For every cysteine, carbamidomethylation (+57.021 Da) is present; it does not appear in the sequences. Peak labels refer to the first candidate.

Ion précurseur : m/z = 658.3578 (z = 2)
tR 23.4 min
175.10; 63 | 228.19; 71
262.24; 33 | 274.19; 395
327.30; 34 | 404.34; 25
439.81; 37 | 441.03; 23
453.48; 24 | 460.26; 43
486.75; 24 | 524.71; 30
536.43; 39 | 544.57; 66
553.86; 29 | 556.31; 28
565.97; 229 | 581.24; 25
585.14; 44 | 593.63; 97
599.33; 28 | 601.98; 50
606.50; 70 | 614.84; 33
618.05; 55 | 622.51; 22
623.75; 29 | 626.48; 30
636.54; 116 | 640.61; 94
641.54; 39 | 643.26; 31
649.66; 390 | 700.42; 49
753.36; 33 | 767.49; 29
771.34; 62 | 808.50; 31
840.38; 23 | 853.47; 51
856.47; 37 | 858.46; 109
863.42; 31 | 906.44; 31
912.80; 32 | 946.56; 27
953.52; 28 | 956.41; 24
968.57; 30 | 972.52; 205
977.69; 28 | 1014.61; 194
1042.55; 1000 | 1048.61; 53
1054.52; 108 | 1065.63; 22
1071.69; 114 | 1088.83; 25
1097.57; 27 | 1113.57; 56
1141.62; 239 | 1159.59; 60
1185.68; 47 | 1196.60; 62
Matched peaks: 175.10 -> y1 +R, 274.19 -> y2 +V, 460.26 -> y4 +GE, 228.19 -> b2 +LN, 327.30 -> b3 +V, 856.47 -> b8, 1042.55 -> b10 +GE, 1141.62 -> b11 +V, 771.34 -> y7-NH3, 858.46 -> y8-NH3, 972.52 -> y9-NH3, 1071.69 -> y10-NH3, 1185.68 -> y11-NH3, 581.24 -> b6-H2O, 1014.61 -> a10, 1113.57 -> a11, 649.66 -> precursor-H2O^2+
Peptide call: LNVNSATRGEVR [firm, 99%]
Formula: C53H94N20O19 | Matched intensity: 59% | Cleavages seen: 5 of 11 | Observed mass: 1314.701 Da

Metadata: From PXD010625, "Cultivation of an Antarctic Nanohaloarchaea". Sample conditions: run type: fraction series; organism: Candidatus Nanohaloarchaeum antarcticus with Halorubrum lacusprofundi (enrichment co-culture); material: cells (whole cell protein extract); extract: SDS-PAGE gel slice, in-gel trypsin digest; fraction: gel slice below 52 kDa. Enzymatic digestion was performed using trypsin. Recorded on Orbitrap Fusion Lumos. Fragments were measured at unit resolution, so match them within 0.5 m/z.